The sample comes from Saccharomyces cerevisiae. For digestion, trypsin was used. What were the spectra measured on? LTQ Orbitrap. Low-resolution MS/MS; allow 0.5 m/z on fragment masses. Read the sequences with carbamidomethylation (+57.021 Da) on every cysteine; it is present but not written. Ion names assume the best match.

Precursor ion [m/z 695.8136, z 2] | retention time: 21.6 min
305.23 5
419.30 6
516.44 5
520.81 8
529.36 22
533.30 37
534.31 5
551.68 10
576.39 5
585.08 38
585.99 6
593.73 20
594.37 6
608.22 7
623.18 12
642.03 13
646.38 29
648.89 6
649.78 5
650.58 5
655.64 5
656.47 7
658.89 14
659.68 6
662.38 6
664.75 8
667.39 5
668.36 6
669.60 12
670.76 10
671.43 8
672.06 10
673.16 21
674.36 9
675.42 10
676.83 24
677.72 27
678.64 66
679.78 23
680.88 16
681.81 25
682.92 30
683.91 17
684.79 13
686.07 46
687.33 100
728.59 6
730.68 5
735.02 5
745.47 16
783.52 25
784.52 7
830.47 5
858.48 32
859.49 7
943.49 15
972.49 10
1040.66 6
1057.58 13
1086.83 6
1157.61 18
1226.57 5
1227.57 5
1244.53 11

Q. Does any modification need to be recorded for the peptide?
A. No, nothing to report.

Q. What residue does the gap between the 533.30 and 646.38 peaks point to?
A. The gap is 113.08, which matches leucine or isoleucine (L/I), residue mass 113.08.

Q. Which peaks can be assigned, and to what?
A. 305.23 y3, 419.30 y4, 533.30 y5, 646.38 y6, 783.52 y7, 943.49 y8, 1057.58 y9, 529.36 y9 2+, 667.39 y11 2+, 608.22 b5, 745.47 b6, 858.48 b7, 972.49 b8, 1157.61 b10, 1244.53 b11, 585.08 y10-H2O 2+, 1226.57 b11-H2O, 1227.57 b11-NH3, 830.47 a7, 534.31 y5 M+1, 784.52 y7 M+1, 859.49 b7 M+1

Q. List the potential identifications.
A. GFENCHINNASK (almost certain)

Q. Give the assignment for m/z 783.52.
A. Peak m/z 783.52 -> y7: the last 7 residues (HINNASK), charge 1+.